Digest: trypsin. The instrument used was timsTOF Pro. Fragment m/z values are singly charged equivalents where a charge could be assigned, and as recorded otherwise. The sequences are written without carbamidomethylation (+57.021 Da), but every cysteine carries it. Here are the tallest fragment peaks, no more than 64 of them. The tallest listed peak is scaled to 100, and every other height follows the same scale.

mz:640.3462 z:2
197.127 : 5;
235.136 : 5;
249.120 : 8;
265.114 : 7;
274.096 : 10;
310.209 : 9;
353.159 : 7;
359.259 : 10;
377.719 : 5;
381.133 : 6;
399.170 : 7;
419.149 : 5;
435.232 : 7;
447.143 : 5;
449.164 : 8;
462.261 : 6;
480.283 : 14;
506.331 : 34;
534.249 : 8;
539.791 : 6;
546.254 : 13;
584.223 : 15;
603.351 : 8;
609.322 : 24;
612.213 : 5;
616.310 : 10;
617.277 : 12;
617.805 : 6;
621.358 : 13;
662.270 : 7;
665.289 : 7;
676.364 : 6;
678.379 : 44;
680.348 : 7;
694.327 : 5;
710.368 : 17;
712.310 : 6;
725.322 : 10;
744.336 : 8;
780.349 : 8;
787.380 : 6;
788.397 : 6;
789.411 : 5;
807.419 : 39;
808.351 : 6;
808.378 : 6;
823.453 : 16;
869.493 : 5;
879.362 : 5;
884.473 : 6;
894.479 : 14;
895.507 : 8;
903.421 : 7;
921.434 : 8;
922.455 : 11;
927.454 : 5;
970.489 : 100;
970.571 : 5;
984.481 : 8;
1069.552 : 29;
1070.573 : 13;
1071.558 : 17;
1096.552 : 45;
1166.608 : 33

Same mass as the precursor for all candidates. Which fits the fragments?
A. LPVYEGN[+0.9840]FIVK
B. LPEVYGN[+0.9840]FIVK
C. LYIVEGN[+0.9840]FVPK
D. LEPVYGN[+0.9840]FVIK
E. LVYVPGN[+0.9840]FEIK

Candidate A. b and y ions matched in the spectrum: 10 for A, 7 for B, 1 for C, 6 for D and 1 for E.

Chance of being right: 99%
Fragment ions: 197.127 int PV; 310.209 b3; 359.259 y3; 449.164 int EGN[+0.9840]F; 506.331 y4; 546.254 int PVYEG; 621.358 y5; 678.379 y6; 789.411 y7-H2O; 807.419 y7; 903.421 b8-H2O; 921.434 b8; 970.489 y8; 1069.552 y9; 1166.608 y10